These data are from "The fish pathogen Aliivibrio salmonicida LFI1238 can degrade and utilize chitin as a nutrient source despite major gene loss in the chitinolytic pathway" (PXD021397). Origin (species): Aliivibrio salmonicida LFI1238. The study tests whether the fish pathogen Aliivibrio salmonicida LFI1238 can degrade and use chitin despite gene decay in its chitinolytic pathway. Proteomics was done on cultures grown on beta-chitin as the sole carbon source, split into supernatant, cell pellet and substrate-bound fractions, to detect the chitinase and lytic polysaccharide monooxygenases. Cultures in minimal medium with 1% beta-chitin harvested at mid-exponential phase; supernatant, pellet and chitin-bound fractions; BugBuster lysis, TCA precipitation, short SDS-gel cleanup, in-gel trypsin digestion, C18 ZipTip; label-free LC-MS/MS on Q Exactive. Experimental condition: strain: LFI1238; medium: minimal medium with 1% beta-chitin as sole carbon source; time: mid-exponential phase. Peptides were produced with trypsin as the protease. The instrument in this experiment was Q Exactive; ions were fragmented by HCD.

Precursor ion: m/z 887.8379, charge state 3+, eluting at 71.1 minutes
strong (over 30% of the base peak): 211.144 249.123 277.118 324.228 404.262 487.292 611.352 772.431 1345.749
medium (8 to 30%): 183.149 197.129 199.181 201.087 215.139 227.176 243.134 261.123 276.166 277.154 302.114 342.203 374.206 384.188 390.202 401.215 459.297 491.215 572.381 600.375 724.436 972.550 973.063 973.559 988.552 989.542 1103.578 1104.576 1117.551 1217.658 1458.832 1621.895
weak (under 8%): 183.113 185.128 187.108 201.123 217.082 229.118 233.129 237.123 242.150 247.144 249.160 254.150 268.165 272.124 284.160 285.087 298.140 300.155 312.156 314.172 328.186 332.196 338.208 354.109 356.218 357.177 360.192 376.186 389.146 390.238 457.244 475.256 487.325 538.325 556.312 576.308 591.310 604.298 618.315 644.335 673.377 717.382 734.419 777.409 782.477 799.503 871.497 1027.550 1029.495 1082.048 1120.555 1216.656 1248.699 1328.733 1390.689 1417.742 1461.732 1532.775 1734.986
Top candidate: FEILDVPILYLPYITVPVGDTRK (secure)
Calculated monoisotopic mass: 2660.4829 Da
Error: +3.4 ppm
Explained intensity: 51%
Bonds covered: 14 of 22
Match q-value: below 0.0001
Protein match: LPS-assembly protein LptD (imp, B6EL51)
Location: 207-229
Taxon: Aliivibrio salmonicida
Neutral mass: 2660.492 Da
Matched peaks:
mz,ion
404.262,y3
576.308,y5
772.431,y7
871.497,y8
972.550,y9
1248.699,y11
1345.749,y12
673.377,y12 2+
1458.832,y13
1621.895,y14
1734.986,y15
973.063,y17 2+
277.118,b2
390.202,b3
618.315,b5
717.382,b6
1328.733,y12-NH3
249.123,a2
254.150,int(PVG)
272.124,int(VGD)
312.156,int(DVP)
324.228,int(PIL)
328.186,int(LDV)
338.208,int(EIL-H2O)
342.203,int(ILD)
356.218,int(EIL)
374.206,int(YLP)
390.238,int(ILY)
475.256,int(PYIT)
487.292,int(PILY)
600.375,int(PILYL)
973.559,y17 2+ M+1